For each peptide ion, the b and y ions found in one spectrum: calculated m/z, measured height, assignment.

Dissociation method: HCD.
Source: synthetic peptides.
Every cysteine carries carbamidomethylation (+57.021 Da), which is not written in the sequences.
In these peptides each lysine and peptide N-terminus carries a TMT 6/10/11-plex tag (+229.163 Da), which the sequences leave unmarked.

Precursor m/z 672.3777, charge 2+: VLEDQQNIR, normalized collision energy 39
175.119 659 y1+
288.203 150 y2+
329.239 779 b1+
402.246 80 y3+
442.323 380 b2+
530.305 70 y4+
571.365 410 b3+
658.363 999 y5+
686.392 769 b4+
773.390 180 y6+
814.451 200 b5+
902.433 110 y7+
942.509 110 b6+
1015.517 250 y8+
1056.552 100 b7+

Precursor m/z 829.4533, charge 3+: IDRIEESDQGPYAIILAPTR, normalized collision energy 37
175.119 200 y1+
307.695 70 b3++
343.254 90 b1+
373.219 180 y3+
428.758 90 b5++
444.257 190 y4+
458.281 110 b2+
493.279 120 b6++
536.795 50 b7++
557.341 300 y5+
594.309 999 b8++
658.338 180 b9++
670.425 380 y6+
686.849 420 b10++
735.375 160 b11++
783.509 280 y7+
816.907 360 b12++
852.426 380 b13++
854.546 250 y8+
856.509 30 b5+
908.968 220 b14++
965.510 70 b15++
1015.039 40 y18++
1017.609 100 y9+
1022.052 20 b16++
1072.584 30 b7+
1114.662 140 y10+
1171.683 120 y11+
1187.611 110 b8+
1299.742 120 y12+
1315.669 40 b9+
1372.691 60 b10+

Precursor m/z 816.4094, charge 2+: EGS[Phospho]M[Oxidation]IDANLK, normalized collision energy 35
359.213 490 b1+
376.276 949 y1+
416.234 190 b2+
489.360 330 y2+
603.403 270 y3+
674.440 999 y4+
789.467 320 y5+
902.551 150 y6+
958.379 50 b6+
1049.586 40 y7+

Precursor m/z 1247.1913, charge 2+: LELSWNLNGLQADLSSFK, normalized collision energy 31
343.254 340 b1+
376.276 979 y1+
472.297 896 b2+
523.344 299 y2+
585.381 700 b3+
610.376 463 y3+
672.413 711 b4+
697.408 494 y4+
810.492 999 y5+
858.492 278 b5+
925.519 350 y6+
972.535 628 b6+
996.556 412 y7+
1085.619 453 b7+
1124.615 330 y8+
1199.662 185 b8+
1237.699 93 y9+
1256.684 155 b9+
1294.720 350 y10+
1369.768 93 b10+
1408.763 165 y11+

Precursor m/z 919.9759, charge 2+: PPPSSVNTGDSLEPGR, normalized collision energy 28
175.119 90 y1+
327.223 110 b1+
329.193 989 y3+
424.276 40 b2+
571.320 20 y5+
608.361 40 b4+
658.352 999 y6+
695.393 60 b5+
756.868 80 y15++
794.461 80 b6+
830.400 40 y8+
908.504 60 b7+
931.448 30 y9+
1009.552 30 b8+
1045.491 60 y10+
1144.559 30 y11+
1181.600 420 b10+
1381.716 40 b12+
1415.676 50 y14+
1510.759 200 b13+
1512.729 170 y15+

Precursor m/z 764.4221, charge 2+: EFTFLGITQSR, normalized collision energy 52
175.119 519 y1+
262.151 150 y2+
359.213 999 b1+
390.210 70 y3+
491.257 70 y4+
506.281 470 b2+
604.341 10 y5+
607.329 599 b3+
661.363 50 y6+
754.397 320 b4+
774.447 20 y7+
867.481 70 b5+
921.515 10 y8+
924.503 80 b6+
1169.631 10 y10+

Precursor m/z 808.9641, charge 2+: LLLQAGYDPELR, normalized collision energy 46
175.119 559 y1+
288.203 759 y2+
343.254 789 b1+
417.246 20 y3+
456.338 549 b2+
514.298 999 y4+
569.422 250 b3+
697.481 160 b4+
768.518 40 b5+
825.540 50 b6+
1103.630 20 b8+

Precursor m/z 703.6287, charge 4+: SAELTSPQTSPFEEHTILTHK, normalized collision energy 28
257.171 30 y2++
307.695 10 y3++
364.237 20 y4++
376.276 70 y1+
388.239 10 b2+
471.303 20 y6++
513.335 80 y2+
517.282 140 b3+
527.626 210 y11+++
539.832 40 y7++
556.637 90 y12+++
590.319 40 y13+++
604.353 50 y8++
614.382 90 y3+
630.366 190 b4+
633.005 20 y14+++
665.356 839 y15+++
668.875 50 y9++
694.367 110 y16+++
727.466 90 y4+
731.414 340 b5+
742.409 50 y10++
790.935 999 y11++
818.446 869 b6+
834.451 380 y12++
840.550 40 y5+
884.975 480 y13++
949.004 60 y14++
997.531 210 y15++
1041.047 20 y16++
1043.557 50 b8+
1078.657 10 y7+
1144.605 20 b9+
1207.700 10 y8+
1231.637 20 b10+

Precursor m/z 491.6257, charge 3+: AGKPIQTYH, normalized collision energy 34
156.077 999 y1+
301.207 30 b1+
319.140 140 y2+
358.247 260 b3++
406.773 40 b4++
420.188 50 y3+
463.315 320 b5++
527.345 609 b6++
577.869 799 b7++
659.400 430 b8++
715.487 10 b3+
758.383 10 y6+

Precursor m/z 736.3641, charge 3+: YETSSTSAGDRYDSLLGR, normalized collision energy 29
175.119 679 y1+
232.140 136 y2+
345.224 74 y3+
393.234 197 b1+
490.270 863 y8++
522.276 296 b2+
545.341 938 y5+
611.812 74 y11++
623.324 74 b3+
660.367 160 y6+
692.831 86 b11++
705.852 86 y13++
710.356 234 b4+
797.388 173 b5+
823.431 333 y7+
831.876 999 b13++
843.408 259 y16++
875.392 247 b14++
898.436 148 b6+
907.929 358 y17++
931.934 370 b15++
985.468 197 b7+
988.476 407 b16++
1016.987 444 b17++
1228.553 395 b10+

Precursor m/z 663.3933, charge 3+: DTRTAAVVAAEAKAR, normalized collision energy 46
175.119 999 y1+
246.156 100 y2+
301.677 90 b3++
337.729 260 y4++
345.197 480 b1+
352.200 60 b4++
387.719 110 b5++
402.250 40 y5++
423.238 410 b6++
437.769 70 y6++
446.245 70 b2+
472.772 360 b7++
473.288 230 y7++
522.306 230 b8++
522.822 170 y8++
557.825 230 b9++
572.356 160 y9++
593.343 100 b10++
602.346 40 b3+
607.875 70 y10++
643.393 100 y11++
674.451 240 y4+
693.383 60 b12++
693.917 80 y12++
774.431 40 b5+
803.494 120 y5+
822.491 190 y14++
845.468 100 b6+
874.531 190 y6+
944.536 110 b7+
945.568 300 y7+
1043.605 40 b8+
1044.636 210 y8+
1143.705 80 y9+
1214.742 50 y10+
1285.779 50 y11+
1314.721 50 b11+

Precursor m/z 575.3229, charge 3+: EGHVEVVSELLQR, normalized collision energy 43
175.119 210 y1+
277.150 749 b3++
303.178 50 y2+
326.684 250 b4++
359.213 120 b1+
391.206 599 b5++
416.234 380 b2+
440.740 60 b6++
529.346 170 y4+
553.293 999 b3+
652.362 90 b4+
658.388 100 y5+
745.420 390 y6+
781.404 110 b5+
844.489 260 y7+
880.473 10 b6+
943.557 130 y8+
1072.600 100 y9+

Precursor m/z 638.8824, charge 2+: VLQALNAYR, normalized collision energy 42
175.119 949 y1+
329.239 829 b1+
338.182 130 y2+
409.219 150 y3+
442.323 470 b2+
523.262 140 y4+
570.381 799 b3+
636.346 100 y5+
641.418 999 b4+
707.383 210 y6+
754.502 270 b5+
835.442 190 y7+
868.545 250 b6+
939.582 110 b7+
948.526 380 y8+

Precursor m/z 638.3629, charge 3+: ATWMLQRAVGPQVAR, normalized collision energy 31
175.119 999 y1+
301.207 182 b1+
402.255 182 b2+
558.813 272 b7++
570.336 182 y5+
588.334 363 b3+
594.331 91 b8++
627.357 545 y6+
643.866 182 b9++
672.376 363 b10++
719.375 454 b4+
726.426 182 y7+
784.932 363 b12++
797.463 272 y8+
806.941 91 y14++
832.459 182 b5+
834.466 182 b13++
869.985 182 b14++